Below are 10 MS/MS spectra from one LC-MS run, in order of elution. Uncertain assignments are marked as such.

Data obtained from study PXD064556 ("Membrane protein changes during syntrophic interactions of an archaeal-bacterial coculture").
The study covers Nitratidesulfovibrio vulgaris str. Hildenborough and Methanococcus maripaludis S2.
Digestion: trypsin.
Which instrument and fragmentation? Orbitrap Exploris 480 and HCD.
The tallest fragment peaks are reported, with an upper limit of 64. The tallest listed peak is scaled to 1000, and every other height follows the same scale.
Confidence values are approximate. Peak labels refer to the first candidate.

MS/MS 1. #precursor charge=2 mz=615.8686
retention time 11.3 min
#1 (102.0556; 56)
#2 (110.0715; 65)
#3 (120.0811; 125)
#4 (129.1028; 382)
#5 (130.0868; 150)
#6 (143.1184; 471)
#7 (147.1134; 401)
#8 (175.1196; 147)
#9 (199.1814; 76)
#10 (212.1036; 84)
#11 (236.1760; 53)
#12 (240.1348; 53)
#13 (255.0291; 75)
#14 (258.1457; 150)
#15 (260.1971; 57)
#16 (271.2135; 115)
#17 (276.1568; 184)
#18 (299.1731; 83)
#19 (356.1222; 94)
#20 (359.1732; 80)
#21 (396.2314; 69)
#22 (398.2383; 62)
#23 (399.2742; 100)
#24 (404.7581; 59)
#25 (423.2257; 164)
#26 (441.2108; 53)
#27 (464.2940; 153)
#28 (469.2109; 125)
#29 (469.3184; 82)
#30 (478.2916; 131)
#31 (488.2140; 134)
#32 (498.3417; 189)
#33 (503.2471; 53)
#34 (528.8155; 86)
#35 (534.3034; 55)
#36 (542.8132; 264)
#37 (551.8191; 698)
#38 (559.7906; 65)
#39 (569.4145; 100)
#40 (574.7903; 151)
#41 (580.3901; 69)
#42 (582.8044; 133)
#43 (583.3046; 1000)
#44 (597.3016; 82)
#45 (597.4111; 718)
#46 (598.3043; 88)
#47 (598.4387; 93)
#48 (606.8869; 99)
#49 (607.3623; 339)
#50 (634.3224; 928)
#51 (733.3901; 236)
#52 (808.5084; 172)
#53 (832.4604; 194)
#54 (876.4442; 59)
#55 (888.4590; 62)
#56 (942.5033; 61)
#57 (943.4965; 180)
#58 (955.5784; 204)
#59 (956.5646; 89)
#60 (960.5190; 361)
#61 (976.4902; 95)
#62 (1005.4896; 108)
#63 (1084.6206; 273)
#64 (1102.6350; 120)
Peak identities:
  147.1134 y1
  276.1568 y2
  423.2257 y3
  634.3224 y5
  733.3901 y6
  832.4604 y7
  960.5190 y8
  1102.6350 y9
  551.8191 y9^2+
  271.2135 b2
  399.2742 b3
  498.3417 b4
  597.4111 b5
  808.5084 b7
  404.7581 b7^2+
  955.5784 b8
  478.2916 b8^2+
  1084.6206 b9
  542.8132 b9^2+
  129.1028 y1-H2O
  130.0868 y1-NH3
  258.1457 y2-H2O
  942.5033 y8-H2O
  943.4965 y8-NH3
  580.3901 b5-NH3
  534.3034 b9-NH3^2+
  569.4145 a5
  212.1036 internal-PN
  359.1732 internal-PNF
  469.3184 internal-K[Methyl]QVV
  488.2140 internal-PNFE
  102.0556 imm E
  120.0811 imm F
Interpretation: KK[Methyl]QVVPNFEK
Match confidence: high

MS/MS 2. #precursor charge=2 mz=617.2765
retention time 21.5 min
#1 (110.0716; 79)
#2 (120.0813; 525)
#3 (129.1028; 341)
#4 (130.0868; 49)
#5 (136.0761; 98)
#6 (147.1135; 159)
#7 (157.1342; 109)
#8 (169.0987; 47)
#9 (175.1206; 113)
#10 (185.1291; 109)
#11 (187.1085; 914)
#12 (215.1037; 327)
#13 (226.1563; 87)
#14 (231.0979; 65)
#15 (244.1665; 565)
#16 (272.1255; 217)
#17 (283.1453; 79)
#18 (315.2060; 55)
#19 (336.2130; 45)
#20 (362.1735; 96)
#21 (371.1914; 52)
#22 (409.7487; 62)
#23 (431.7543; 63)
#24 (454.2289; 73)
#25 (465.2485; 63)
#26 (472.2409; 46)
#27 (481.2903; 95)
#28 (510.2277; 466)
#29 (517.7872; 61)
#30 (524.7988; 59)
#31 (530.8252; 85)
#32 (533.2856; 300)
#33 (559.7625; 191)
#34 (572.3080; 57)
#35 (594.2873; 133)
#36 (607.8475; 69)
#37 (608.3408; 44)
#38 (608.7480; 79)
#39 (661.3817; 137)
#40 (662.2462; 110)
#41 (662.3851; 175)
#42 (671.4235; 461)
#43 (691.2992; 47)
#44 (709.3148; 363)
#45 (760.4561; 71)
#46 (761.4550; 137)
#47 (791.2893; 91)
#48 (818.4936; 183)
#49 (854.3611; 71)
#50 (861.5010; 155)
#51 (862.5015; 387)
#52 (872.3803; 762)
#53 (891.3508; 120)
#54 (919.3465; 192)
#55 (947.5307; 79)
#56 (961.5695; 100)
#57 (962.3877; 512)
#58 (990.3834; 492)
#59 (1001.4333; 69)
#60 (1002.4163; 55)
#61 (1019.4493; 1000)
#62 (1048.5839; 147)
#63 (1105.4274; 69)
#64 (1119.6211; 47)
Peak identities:
  147.1135 y1
  244.1665 y2
  315.2060 y3
  572.3080 y5
  709.3148 y6
  872.3803 y7
  1019.4493 y8
  510.2277 y8^2+
  559.7625 y9^2+
  215.1037 b2
  362.1735 b3
  662.2462 b5
  791.2893 b6
  919.3465 b7
  990.3834 b8
  129.1028 y1-H2O
  130.0868 y1-NH3
  226.1563 y2-H2O
  691.2992 y6-H2O
  854.3611 y7-H2O
  1001.4333 y8-H2O
  1002.4163 y8-NH3
  187.1085 a2
  891.3508 a7
  962.3877 a8
  169.0987 internal-AP
  120.0813 imm F
  136.0761 imm Y
Interpretation: DVFYDEQAPK + a sodium ion in place of a proton (+21.982 Da) (site open)
Match confidence: high

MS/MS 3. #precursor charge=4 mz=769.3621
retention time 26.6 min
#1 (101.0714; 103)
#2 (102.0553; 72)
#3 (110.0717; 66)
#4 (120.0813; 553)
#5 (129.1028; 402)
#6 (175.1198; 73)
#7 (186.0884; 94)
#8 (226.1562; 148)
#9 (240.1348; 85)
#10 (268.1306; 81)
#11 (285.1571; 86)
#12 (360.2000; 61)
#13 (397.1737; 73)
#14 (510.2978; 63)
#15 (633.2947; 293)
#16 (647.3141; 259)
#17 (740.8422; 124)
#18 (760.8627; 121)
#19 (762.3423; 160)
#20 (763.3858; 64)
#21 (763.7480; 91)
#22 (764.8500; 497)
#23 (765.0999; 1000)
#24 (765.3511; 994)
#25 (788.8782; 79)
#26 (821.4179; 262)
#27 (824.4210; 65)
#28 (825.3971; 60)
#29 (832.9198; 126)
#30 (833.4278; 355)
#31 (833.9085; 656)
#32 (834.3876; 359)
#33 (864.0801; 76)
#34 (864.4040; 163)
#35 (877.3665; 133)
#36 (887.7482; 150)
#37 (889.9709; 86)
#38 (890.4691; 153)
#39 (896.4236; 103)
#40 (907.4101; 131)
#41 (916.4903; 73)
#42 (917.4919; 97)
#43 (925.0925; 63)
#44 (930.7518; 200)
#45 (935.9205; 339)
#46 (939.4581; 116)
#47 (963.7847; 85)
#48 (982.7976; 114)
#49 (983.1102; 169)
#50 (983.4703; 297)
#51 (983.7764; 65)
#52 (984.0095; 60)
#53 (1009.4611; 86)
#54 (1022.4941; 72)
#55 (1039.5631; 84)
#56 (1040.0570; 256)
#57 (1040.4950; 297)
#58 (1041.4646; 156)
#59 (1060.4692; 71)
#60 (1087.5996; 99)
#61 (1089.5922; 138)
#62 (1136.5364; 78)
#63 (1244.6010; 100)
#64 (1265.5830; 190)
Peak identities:
  175.1198 y1
  360.2000 y3
  647.3141 y6
  762.3423 y7
  877.3665 y8
  1265.5830 y11
  633.2947 y11^2+
  740.8422 y13^2+
  907.4101 y16^2+
  935.9205 y17^2+
  1009.4611 y18^2+
  887.7482 y24^3+
  963.7847 y26^3+
  982.7976 y27^3+
  186.0884 b2
  285.1571 b3
  268.1306 b3-NH3
  397.1737 b4-NH3
  824.4210 b8-NH3
  939.4581 b9-NH3
  1040.4950 b10-NH3
  1244.6010 b12-NH3
  788.8782 b15-H2O^2+
  896.4236 b17-H2O^2+
  101.0714 a1
  764.8500 precursor-H2O^4+
  765.0999 precursor-NH3^4+
  226.1562 internal-PK
  102.0553 imm E
  120.0813 imm F
  765.3511 precursor-NH3^4+ iso1
Interpretation: QGVEASRLDTFGFGESQPKYDN[Deamidated]GTEQGR
Match confidence: very high

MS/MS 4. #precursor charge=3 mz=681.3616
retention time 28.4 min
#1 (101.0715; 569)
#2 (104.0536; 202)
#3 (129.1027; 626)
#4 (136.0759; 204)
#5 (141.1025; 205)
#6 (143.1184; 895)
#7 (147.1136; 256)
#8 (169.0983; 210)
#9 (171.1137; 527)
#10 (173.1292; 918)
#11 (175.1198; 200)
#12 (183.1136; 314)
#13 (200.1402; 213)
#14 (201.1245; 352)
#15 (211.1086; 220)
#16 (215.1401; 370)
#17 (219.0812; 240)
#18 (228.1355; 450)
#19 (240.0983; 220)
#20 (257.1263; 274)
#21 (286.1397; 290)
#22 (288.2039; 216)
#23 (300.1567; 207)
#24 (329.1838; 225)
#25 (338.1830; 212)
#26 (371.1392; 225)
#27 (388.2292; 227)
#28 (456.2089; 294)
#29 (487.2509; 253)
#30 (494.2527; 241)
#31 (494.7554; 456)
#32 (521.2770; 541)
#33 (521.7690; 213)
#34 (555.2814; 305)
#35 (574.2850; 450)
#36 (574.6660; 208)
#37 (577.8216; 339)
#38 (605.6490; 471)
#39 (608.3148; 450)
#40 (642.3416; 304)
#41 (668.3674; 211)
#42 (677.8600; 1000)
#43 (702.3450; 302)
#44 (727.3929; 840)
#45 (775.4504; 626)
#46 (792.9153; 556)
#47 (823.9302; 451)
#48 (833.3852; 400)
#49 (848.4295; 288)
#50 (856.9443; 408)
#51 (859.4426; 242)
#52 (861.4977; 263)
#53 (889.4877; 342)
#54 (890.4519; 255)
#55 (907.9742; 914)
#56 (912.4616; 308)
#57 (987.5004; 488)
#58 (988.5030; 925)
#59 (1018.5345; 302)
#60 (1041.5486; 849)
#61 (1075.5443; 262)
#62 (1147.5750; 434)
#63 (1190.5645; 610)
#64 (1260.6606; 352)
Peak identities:
  147.1136 y1
  1041.5486 y10
  521.2770 y10^2+
  577.8216 y11^2+
  642.3416 y12^2+
  677.8600 y13^2+
  727.3929 y14^2+
  792.9153 y15^2+
  856.9443 y16^2+
  201.1245 b2
  329.1838 b3
  848.4295 b16^2+
  129.1027 y1-H2O
  912.4616 y17-NH3^2+
  183.1136 b2-H2O
  173.1292 a2
  300.1567 internal-VAE
  101.0715 imm Q
  104.0536 imm M
Interpretation: SLQQMVAELPGDRQAAAQK as its M+1 isotope
Match confidence: very high

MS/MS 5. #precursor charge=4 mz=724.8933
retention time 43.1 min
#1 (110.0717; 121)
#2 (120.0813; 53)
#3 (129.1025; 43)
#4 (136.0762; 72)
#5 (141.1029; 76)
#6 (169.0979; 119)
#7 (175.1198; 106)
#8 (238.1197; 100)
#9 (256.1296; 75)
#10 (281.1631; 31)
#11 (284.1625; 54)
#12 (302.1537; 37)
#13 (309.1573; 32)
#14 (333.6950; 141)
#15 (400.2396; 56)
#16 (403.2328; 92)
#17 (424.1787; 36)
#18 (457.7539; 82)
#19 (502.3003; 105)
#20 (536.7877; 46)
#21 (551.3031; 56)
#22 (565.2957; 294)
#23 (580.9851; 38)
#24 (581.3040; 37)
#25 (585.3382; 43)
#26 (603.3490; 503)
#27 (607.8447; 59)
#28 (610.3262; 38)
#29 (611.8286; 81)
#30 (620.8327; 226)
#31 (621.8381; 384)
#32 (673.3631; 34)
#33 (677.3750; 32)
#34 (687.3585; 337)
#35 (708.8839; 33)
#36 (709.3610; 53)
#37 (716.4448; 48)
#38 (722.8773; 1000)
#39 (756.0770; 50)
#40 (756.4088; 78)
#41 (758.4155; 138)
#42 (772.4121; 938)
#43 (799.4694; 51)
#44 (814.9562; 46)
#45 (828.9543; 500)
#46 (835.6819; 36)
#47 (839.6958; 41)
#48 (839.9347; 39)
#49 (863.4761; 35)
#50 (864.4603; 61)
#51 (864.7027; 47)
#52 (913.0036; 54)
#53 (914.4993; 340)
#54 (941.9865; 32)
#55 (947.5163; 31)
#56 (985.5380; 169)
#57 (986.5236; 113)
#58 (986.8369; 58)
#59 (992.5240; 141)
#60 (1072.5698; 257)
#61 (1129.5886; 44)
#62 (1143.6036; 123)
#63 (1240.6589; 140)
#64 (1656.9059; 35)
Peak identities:
  175.1198 y1
  403.2328 y3
  502.3003 y4
  603.3490 y5
  799.4694 y7
  400.2396 y7^2+
  914.4993 y8
  457.7539 y8^2+
  985.5380 y9
  1072.5698 y10
  536.7877 y10^2+
  1143.6036 y11
  1240.6589 y12
  620.8327 y12^2+
  677.3750 b5
  863.4761 b7
  992.5240 b8
  1129.5886 b9
  565.2957 b9^2+
  621.8381 b10^2+
  687.3585 b11^2+
  722.8773 b12^2+
  772.4121 b13^2+
  1656.9059 b14
  828.9543 b14^2+
  913.0036 b16^2+
  585.3382 y5-H2O
  611.8286 y12-H2O^2+
  947.5163 b17-H2O^2+
  141.1029 internal-PA-CO
  169.0979 internal-PA
  238.1197 internal-PAS-H2O
  256.1296 internal-PAS
  302.1537 internal-MAV
  110.0717 imm H
  120.0813 imm F
  136.0762 imm Y
Interpretation: LYRPFSVEHLMAVLPASADT[Dehydrated]ITVLDR
Match confidence: high

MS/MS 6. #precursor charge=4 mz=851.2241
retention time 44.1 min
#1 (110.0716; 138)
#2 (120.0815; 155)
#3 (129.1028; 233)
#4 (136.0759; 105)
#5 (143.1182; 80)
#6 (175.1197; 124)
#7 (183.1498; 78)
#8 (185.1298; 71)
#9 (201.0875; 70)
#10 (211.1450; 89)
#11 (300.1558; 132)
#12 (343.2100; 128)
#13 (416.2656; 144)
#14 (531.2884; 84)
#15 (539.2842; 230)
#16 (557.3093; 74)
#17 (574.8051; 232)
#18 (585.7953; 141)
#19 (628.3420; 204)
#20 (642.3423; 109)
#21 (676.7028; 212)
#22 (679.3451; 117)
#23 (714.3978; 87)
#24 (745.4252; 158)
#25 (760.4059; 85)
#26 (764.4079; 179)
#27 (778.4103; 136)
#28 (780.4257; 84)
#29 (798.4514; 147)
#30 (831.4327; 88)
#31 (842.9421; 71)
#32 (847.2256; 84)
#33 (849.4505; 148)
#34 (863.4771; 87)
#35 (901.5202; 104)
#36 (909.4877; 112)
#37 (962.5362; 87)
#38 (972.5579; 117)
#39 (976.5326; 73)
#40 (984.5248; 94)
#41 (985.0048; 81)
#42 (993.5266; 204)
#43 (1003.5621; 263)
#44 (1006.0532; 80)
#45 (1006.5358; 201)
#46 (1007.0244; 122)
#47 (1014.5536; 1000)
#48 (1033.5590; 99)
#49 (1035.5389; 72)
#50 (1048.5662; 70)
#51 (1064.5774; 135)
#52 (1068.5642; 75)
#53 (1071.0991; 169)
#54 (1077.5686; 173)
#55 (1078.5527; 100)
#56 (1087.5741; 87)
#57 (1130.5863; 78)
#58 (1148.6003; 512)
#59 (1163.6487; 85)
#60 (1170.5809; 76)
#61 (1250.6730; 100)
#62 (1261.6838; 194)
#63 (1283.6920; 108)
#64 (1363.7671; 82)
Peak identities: no assignments
Interpretation: unassigned

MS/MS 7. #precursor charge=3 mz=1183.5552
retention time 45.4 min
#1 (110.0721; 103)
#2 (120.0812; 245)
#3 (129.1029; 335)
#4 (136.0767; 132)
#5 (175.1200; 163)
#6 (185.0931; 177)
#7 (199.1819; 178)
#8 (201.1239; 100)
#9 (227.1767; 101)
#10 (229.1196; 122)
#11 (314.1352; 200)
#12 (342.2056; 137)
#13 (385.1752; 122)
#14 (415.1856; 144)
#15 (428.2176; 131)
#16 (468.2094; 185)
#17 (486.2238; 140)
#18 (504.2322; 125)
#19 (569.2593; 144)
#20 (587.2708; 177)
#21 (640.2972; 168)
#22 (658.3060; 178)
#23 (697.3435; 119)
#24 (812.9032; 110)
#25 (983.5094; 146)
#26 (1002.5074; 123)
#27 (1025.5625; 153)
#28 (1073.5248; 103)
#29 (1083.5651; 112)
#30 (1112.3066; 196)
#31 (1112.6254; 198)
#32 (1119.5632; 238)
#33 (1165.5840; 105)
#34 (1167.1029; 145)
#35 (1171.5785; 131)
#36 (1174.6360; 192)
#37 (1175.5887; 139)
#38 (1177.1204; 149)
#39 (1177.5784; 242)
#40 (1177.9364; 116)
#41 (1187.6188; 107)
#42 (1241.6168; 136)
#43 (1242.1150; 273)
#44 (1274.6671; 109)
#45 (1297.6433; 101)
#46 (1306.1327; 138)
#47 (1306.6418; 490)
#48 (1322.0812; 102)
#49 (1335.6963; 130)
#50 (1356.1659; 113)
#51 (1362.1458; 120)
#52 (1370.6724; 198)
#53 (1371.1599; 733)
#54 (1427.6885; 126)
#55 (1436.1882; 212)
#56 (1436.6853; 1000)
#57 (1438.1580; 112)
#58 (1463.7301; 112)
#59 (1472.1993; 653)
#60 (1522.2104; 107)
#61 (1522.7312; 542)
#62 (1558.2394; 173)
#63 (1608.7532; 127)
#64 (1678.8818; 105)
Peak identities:
  1002.5074 y9
  1073.5248 y10
  812.9032 y16^2+
  983.5094 y19^2+
  1083.5651 y21^2+
  1242.1150 y24^2+
  1306.1327 y25^2+
  1370.6724 y26^2+
  1436.1882 y27^2+
  1522.2104 y29^2+
  504.2322 b5
  129.1029 y1-H2O
  1297.6433 y25-NH3^2+
  1362.1458 y26-NH3^2+
  1427.6885 y27-NH3^2+
  185.0931 b2-H2O
  314.1352 b3-H2O
  415.1856 b4-H2O
  486.2238 b5-H2O
  587.2708 b6-H2O
  658.3060 b7-H2O
  342.2056 internal-VLE
  428.2176 internal-EVAQ
  110.0721 imm H
  1306.6418 y25^2+ iso1
  1436.6853 y27^2+ iso1
Interpretation: TTETATAMEQMN[Deamidated]ATVLEVAQSAGHAAENAENARK as its M+2 isotope
Match confidence: moderate
Also possible: TTETATAMEQ[Deamidated]MNATVLEVAQSAGHAAENAENARK as its M+2 isotope [very low]

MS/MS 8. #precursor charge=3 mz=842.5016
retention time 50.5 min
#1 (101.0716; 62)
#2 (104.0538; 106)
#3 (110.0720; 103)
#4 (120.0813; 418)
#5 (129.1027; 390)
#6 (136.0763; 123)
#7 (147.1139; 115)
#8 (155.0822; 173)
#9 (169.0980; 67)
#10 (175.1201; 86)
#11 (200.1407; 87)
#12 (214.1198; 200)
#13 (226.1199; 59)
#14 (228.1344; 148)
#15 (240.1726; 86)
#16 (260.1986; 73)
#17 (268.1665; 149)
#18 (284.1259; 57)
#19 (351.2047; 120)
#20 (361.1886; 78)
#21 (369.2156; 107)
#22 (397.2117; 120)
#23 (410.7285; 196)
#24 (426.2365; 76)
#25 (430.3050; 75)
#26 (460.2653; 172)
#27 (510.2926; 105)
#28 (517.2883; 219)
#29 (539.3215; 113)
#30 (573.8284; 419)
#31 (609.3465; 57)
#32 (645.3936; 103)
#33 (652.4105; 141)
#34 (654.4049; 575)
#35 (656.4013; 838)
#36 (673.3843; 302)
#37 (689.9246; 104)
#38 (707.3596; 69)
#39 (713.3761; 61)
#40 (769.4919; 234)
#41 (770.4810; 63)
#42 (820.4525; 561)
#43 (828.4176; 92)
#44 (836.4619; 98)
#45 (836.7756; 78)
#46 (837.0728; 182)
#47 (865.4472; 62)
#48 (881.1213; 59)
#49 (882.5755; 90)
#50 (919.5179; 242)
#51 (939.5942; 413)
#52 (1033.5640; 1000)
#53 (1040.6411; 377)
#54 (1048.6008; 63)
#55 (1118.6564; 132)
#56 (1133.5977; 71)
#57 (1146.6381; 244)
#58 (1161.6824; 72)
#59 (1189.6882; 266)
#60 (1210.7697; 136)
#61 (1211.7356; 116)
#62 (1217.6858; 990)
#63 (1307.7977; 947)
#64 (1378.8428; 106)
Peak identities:
  147.1139 y1
  260.1986 y2
  430.3050 y4
  656.4013 y6
  769.4919 y7
  882.5755 y8
  939.5942 y9
  1040.6411 y10
  1307.7977 y13
  654.4049 y13^2+
  1378.8428 y14
  689.9246 y14^2+
  673.3843 b6
  820.4525 b7
  410.7285 b7^2+
  919.5179 b8
  460.2653 b8^2+
  1033.5640 b9
  517.2883 b9^2+
  573.8284 b10^2+
  1217.6858 b11
  609.3465 b11^2+
  1189.6882 b23^2+
  129.1027 y1-H2O
  645.3936 y13-H2O^2+
  155.0822 internal-PG
  169.0980 internal-AP
  200.1407 internal-NI-CO
  214.1198 internal-VN
  226.1199 internal-APG
  228.1344 internal-NI
  268.1665 internal-PGL
  284.1259 internal-PEG
  361.1886 internal-FVN
  369.2156 internal-PGLT
  397.2117 internal-LPEG
  426.2365 internal-PGLTG
  510.2926 internal-PEGII
  539.3215 internal-PGLTGL
  101.0716 imm Q
  120.0813 imm F
Interpretation: RAQFGLFVNIAPGLTGLLPEGIIK as its M+1 isotope
Match confidence: very high

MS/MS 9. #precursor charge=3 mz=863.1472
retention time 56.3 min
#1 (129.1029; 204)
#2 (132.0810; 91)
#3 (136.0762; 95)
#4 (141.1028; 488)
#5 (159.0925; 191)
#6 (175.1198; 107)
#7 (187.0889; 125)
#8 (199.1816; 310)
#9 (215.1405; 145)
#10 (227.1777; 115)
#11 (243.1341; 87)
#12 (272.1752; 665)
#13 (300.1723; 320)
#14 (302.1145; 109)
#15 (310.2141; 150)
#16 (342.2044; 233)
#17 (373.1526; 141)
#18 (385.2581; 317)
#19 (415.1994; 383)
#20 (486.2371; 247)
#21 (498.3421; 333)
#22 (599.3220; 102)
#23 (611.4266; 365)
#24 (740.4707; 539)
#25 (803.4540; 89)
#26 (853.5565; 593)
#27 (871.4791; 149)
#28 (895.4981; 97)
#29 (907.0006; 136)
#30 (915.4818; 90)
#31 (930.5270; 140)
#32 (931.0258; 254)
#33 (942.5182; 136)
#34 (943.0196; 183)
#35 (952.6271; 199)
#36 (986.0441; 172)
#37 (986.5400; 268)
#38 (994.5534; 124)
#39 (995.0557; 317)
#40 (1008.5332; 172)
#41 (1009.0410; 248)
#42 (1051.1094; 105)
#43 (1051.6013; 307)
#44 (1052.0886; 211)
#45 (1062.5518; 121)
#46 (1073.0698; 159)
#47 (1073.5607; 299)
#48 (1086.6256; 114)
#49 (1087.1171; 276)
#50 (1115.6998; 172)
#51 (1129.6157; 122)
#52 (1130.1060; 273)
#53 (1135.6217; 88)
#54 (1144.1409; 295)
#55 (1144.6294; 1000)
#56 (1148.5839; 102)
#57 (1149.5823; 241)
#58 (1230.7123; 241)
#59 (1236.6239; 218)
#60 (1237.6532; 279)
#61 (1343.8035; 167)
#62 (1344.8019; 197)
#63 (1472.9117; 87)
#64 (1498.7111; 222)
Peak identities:
  175.1198 y1
  272.1752 y2
  385.2581 y3
  498.3421 y4
  611.4266 y5
  740.4707 y6
  853.5565 y7
  952.6271 y8
  1115.6998 y9
  1230.7123 y10
  1343.8035 y11
  930.5270 y16^2+
  994.5534 y17^2+
  1086.6256 y19^2+
  300.1723 b2
  415.1994 b3
  486.2371 b4
  599.3220 b5
  986.0441 y17-NH3^2+
  1135.6217 y20-NH3^2+
  199.1816 internal-IL-CO
  215.1405 internal-IE-CO
  227.1777 internal-IL
  243.1341 internal-IE
  302.1145 internal-WD
  342.2044 internal-VIE
  373.1526 internal-WDA
  136.0762 imm Y
  159.0925 imm W
  931.0258 y16^2+ iso1
  986.5400 y17-NH3^2+ iso1
  995.0557 y17^2+ iso1
  1344.8019 y11 iso1
Interpretation: LWDALQAEGMKLDYVIEILLPR as its M+1 isotope
Match confidence: very high

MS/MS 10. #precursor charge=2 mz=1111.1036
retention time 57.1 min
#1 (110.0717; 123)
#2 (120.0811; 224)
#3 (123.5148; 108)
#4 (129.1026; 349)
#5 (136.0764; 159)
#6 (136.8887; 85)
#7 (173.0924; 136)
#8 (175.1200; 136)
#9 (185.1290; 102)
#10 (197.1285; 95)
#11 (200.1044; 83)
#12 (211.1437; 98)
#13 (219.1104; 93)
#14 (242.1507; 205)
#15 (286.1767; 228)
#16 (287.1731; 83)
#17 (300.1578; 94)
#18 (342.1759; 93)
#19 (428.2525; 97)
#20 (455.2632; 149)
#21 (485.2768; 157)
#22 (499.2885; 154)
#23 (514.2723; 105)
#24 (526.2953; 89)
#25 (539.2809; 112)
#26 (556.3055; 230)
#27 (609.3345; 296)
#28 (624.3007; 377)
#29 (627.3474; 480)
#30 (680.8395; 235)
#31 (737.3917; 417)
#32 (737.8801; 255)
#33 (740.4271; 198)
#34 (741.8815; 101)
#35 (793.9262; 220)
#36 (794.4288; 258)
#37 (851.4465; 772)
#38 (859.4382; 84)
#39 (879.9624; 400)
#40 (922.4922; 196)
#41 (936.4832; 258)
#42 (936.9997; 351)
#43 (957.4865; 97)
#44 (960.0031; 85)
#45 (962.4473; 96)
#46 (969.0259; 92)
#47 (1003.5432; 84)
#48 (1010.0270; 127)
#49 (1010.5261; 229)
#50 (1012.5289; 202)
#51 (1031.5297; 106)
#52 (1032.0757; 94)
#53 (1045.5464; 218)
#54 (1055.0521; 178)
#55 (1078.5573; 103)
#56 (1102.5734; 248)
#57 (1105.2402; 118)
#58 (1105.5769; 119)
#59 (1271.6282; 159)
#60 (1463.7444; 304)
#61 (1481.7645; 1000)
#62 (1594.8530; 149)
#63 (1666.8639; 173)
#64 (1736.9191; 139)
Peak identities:
  1271.6282 y12
  1481.7645 y14
  1594.8530 y15
  1736.9191 y17
  173.0924 b2
  286.1767 b3
  485.2768 b5
  556.3055 b6
  627.3474 b7
  740.4271 b8
  185.1290 y2-H2O
  1463.7444 y14-H2O
  539.2809 b6-NH3
  609.3345 b7-H2O
  1102.5734 precursor-NH3^2+
  342.1759 internal-QAAA
  120.0811 imm F
Interpretation: TAIQAAALPLGSDILIDGIFAL and a potassium ion in place of a proton (+37.956 Da), position not fixed by the fragments
Match confidence: low